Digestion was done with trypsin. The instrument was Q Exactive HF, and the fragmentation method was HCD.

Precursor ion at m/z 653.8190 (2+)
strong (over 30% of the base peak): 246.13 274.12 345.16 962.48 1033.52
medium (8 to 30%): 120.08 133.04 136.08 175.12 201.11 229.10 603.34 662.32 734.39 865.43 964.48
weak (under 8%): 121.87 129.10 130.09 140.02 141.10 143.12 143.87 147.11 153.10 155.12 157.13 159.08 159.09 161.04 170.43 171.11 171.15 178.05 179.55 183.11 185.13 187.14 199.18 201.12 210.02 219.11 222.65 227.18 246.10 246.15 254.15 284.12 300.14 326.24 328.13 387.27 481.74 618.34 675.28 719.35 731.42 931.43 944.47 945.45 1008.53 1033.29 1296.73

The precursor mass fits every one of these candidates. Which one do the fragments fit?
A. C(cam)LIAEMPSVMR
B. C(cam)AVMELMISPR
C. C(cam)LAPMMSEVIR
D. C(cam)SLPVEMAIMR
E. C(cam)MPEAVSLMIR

Option C: C(cam)LAPMMSEVIR. Looking at matched b and y ions, we get 3 for A, 1 for B, 10 for C, 1 for D and 1 for E.

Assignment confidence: 0.99
Peak annotations: 133.04 (a1), 157.13 (int. LA-CO), 175.12 (y1), 185.13 (int. LA), 201.11 (int. PM-CO), 229.10 (int. PM), 246.13 (a2), 274.12 (b2), 300.14 (int. APM), 345.16 (b3), 387.27 (y3), 481.74 (y8++), 603.34 (y5), 675.28 (int. PMMSEV), 734.39 (y6), 865.43 (y7), 944.47 (y8-H2O), 945.45 (y8-NH3), 962.48 (y8), 1033.52 (y9)